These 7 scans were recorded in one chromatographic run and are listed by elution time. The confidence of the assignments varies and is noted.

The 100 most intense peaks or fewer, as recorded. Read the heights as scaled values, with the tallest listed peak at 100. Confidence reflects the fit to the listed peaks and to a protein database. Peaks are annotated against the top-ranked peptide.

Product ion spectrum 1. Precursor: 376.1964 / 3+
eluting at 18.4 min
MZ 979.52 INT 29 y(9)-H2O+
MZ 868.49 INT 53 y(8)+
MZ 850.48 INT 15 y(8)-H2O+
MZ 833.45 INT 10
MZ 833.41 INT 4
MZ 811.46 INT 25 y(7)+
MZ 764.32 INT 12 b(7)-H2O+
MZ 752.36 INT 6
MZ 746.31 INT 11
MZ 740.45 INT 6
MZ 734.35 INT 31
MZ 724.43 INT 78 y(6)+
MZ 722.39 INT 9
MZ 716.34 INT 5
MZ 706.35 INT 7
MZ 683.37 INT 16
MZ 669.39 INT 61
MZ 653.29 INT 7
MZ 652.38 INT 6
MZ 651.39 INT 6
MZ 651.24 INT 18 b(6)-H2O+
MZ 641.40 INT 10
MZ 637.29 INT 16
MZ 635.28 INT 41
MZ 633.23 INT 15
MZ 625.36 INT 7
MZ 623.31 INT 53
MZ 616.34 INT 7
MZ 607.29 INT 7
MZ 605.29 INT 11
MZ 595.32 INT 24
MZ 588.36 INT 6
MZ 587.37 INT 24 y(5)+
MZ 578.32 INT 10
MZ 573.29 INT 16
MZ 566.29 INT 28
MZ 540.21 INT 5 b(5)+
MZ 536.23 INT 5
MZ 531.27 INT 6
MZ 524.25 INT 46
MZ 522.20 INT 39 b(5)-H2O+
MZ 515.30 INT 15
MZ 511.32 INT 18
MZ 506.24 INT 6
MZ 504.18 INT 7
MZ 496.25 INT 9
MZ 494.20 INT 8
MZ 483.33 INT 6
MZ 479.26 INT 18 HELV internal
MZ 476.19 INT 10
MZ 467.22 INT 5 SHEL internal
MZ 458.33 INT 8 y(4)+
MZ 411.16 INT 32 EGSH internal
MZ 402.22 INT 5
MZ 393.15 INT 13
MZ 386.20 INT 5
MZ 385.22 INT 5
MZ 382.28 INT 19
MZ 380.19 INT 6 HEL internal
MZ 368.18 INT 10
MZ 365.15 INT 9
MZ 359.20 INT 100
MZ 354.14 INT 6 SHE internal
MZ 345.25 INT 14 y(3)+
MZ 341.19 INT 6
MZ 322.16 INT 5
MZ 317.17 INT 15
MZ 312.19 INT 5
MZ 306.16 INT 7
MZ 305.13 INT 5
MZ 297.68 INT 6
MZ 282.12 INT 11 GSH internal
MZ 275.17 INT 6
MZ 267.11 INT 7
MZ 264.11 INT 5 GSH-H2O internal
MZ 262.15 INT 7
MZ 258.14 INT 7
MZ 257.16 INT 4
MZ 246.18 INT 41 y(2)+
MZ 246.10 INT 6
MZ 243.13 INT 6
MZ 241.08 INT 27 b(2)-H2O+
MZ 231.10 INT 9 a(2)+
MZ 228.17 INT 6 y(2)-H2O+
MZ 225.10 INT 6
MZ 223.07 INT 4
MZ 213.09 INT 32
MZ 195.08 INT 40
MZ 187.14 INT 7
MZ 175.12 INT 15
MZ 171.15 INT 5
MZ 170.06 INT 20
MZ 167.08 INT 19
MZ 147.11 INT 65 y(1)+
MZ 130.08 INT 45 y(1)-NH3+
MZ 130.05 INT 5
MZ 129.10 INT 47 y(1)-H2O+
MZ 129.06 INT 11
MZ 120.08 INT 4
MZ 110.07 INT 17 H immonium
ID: EEGSHELVVK - 0.99

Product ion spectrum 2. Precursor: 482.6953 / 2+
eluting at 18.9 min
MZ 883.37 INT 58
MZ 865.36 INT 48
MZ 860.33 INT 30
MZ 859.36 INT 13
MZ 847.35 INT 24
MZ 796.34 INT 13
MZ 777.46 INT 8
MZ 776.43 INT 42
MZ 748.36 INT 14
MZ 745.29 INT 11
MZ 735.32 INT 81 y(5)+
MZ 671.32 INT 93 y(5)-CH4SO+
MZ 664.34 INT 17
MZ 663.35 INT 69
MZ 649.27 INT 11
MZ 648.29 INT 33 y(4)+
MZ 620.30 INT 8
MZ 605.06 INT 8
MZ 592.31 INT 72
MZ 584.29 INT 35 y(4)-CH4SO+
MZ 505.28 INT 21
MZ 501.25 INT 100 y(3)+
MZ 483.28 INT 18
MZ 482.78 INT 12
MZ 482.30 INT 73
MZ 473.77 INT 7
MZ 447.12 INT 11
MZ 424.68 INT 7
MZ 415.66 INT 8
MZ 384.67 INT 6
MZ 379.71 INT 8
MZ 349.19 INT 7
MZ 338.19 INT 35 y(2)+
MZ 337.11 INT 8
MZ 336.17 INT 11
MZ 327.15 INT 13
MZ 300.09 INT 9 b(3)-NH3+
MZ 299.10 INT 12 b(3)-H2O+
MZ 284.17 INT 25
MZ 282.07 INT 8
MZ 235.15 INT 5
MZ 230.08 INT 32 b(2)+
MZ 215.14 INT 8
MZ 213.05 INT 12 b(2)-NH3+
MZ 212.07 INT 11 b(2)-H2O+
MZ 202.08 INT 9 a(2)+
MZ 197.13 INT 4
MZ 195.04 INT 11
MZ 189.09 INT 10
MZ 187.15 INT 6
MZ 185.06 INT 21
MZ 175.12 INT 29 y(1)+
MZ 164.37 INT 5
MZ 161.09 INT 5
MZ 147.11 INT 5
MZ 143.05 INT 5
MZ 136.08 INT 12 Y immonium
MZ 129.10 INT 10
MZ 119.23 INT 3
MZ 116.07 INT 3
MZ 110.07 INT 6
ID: DNSM[Oxidation]YYR - 0.99

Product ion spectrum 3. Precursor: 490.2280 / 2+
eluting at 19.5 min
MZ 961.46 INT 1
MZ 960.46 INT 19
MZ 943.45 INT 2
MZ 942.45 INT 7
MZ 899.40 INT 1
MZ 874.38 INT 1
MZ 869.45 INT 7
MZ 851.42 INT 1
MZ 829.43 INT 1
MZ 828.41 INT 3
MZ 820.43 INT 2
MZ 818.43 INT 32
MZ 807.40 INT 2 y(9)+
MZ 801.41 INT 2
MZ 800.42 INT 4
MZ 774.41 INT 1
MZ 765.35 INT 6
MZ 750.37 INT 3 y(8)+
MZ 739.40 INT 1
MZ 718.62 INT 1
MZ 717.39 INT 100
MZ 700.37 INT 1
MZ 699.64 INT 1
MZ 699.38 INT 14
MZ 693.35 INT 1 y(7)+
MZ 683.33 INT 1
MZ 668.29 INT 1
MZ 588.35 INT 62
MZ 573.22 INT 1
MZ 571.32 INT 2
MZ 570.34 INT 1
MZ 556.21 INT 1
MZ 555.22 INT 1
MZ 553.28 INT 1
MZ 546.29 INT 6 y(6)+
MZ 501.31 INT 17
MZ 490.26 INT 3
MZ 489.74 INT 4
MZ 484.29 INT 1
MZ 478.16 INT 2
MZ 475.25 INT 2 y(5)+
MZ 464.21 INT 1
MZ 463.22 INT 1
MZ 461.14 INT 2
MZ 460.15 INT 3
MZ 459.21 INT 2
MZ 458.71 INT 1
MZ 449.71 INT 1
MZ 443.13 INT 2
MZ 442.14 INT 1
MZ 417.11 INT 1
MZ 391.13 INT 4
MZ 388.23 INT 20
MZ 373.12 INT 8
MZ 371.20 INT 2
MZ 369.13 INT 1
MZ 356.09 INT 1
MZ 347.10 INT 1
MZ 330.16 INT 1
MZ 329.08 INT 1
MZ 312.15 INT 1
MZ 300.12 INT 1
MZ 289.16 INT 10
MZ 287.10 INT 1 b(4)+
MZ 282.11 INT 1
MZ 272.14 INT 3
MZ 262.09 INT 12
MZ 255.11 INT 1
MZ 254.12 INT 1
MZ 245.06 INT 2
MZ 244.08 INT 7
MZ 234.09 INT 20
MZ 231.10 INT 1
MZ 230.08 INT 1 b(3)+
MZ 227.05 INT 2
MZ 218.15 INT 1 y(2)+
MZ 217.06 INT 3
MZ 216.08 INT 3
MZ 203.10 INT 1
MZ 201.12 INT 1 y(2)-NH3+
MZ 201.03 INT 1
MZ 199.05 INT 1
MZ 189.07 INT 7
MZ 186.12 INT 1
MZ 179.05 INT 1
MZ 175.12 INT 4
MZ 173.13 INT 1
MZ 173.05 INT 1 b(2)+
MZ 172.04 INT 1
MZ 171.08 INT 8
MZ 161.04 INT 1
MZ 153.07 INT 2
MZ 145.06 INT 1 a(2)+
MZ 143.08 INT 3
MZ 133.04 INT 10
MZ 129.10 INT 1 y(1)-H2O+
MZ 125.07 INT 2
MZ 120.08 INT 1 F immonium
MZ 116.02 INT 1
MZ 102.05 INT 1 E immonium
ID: DGGGFAGEAAK - 0.90

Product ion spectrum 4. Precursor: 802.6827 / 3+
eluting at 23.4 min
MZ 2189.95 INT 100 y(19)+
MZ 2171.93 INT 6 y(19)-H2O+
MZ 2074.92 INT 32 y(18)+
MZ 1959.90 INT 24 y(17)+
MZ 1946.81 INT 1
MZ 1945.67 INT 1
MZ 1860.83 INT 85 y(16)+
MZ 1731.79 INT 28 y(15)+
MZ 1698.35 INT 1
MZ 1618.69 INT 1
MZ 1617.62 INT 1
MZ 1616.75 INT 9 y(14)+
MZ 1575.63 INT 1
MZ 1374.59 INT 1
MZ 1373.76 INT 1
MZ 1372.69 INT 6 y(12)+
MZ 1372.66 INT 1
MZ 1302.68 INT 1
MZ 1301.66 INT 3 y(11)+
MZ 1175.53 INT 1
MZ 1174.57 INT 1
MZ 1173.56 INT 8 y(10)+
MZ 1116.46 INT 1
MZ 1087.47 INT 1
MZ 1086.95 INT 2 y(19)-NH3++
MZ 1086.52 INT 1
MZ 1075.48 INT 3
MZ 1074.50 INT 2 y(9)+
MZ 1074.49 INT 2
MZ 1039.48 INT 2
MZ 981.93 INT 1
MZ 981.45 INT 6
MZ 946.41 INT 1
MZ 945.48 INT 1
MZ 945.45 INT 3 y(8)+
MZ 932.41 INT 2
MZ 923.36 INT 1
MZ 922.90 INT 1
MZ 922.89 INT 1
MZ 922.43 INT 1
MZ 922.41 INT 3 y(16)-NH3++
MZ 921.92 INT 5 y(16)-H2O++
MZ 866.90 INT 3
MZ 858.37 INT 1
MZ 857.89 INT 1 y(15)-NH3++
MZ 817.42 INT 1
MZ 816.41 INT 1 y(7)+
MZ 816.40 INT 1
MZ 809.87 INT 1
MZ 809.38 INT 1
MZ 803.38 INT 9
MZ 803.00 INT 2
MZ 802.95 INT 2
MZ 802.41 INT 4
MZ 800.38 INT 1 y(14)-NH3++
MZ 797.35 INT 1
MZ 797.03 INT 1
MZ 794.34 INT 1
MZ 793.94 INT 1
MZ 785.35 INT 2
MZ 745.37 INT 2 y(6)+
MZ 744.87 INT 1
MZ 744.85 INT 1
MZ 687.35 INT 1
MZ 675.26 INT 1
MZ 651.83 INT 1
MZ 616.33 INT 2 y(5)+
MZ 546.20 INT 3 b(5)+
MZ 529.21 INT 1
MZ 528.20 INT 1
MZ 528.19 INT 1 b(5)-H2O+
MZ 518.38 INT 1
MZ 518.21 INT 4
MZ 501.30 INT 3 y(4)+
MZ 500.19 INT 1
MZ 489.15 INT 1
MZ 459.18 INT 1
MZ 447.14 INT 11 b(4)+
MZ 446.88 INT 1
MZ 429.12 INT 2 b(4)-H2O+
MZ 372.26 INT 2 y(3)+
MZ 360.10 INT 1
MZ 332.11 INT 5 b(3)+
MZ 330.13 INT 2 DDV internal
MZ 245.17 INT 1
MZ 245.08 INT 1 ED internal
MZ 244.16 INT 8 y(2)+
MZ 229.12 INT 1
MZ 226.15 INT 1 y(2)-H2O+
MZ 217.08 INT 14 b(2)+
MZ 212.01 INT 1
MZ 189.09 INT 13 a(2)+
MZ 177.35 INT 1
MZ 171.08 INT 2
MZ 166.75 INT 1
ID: SEDDVEDEDAKVEEAEDEKPK - 0.99

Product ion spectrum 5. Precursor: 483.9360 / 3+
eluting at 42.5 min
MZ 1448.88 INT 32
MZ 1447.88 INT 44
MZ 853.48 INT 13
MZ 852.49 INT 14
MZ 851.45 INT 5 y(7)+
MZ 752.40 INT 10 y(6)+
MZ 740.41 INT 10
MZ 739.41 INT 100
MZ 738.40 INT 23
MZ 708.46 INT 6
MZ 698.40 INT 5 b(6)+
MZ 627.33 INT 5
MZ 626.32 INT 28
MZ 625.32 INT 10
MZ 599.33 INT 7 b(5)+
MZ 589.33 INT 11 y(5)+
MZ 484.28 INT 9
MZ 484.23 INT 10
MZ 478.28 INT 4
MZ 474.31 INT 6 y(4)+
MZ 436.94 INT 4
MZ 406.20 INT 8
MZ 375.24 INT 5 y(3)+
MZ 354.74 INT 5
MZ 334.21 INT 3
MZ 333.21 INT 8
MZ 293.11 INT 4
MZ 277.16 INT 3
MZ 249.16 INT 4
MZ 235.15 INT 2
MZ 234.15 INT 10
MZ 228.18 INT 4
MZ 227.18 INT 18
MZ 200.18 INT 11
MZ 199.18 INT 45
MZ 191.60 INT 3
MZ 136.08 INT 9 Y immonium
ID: KIEEVVYDVSIR - 0.90

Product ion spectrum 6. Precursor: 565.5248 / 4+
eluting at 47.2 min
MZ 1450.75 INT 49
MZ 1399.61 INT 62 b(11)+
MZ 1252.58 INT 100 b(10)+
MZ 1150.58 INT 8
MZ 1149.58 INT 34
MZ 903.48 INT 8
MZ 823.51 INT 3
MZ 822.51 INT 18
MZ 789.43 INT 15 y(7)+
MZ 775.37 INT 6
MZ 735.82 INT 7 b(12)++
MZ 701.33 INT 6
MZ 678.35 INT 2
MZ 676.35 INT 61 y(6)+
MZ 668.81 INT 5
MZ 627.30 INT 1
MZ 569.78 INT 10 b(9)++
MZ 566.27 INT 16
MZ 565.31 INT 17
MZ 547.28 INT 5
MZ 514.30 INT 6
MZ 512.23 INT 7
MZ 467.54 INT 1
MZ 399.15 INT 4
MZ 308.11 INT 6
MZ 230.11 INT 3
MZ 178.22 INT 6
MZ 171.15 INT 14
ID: MHLIDHIYDNM[Oxidation]AIDEATIK - 0.50; M[Oxidation]HLIDHIYDNMAIDEATIK - 0.40

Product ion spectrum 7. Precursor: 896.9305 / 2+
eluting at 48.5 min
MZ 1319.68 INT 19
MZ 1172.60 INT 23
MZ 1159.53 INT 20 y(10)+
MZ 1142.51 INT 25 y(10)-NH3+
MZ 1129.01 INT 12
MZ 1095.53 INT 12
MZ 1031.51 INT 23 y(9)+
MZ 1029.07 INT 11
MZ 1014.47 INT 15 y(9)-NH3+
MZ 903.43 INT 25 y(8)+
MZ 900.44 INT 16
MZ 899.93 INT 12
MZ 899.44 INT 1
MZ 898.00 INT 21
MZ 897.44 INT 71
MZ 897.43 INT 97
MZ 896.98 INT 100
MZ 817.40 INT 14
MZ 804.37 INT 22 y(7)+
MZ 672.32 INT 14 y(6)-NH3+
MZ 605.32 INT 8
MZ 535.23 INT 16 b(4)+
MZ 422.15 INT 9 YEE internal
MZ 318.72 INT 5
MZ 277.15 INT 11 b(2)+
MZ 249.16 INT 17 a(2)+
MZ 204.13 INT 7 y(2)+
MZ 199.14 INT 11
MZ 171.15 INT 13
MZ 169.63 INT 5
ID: LYEEVQQVDQDLEGK - 0.90

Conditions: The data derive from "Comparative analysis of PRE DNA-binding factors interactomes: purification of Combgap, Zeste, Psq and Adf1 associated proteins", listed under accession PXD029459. This sample is of Drosophila melanogaster origin. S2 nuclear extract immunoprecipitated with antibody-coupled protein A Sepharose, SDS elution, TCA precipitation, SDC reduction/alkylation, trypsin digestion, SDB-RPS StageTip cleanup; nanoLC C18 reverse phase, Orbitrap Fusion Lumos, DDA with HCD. Experimental condition: strain: S2 cells; material: nuclear extract; extract: immunoprecipitation eluate. Proteolytic enzyme: trypsin. Tandem mass spectra were obtained on Orbitrap Fusion Lumos.